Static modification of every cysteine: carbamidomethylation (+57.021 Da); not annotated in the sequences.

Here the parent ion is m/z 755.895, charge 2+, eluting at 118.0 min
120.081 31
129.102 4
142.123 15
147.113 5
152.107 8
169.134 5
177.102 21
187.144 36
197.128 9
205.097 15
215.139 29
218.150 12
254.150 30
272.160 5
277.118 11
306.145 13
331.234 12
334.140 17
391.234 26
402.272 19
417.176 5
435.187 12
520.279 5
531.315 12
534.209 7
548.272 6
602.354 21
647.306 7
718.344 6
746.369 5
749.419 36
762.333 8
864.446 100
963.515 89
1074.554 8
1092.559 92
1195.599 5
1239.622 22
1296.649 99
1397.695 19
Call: LTGFEVDFAEALAK
Confidence in the match: 99%
Mods: none
Elemental formula: C70H107N15O22
Matched intensity: 89%
Precursor neutral mass: 1509.775 Da
Order not fixed by the main ion series: none
Fragment annotation: 864.446 = y8, 1296.649 = y12, 1092.559 = y10, 963.515 = y9, 187.144 = a2, 749.419 = y7, 120.081 = imm F, 254.150 = b3-H2O, 215.139 = b2, 1239.622 = y11, 602.354 = y6, 177.102 = internal-GF-CO, 1397.695 = y13, 402.272 = y4, 334.140 = internal-GFE, 205.097 = internal-GF, 306.145 = internal-TGF, 435.187 = internal-TGFE, 218.150 = y2, 331.234 = y3, 531.315 = y5, 277.118 = internal-FE, 197.128 = b2-H2O, 1074.554 = y10-H2O, 548.272 = b5, 147.113 = y1, 520.279 = a5, 272.160 = b3, 129.102 = y1-H2O

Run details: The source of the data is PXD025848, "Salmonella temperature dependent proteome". Organism: Salmonella enterica subsp. enterica serovar Typhimurium str. 14028S. Experimental condition: strain: 14028s (NCTC 12023); genotype: wild type; material: whole cell lysate; treatment: growth temperature 20 °C; medium: LB medium. Protein cleavage by trypsin. Spectra from Q Exactive.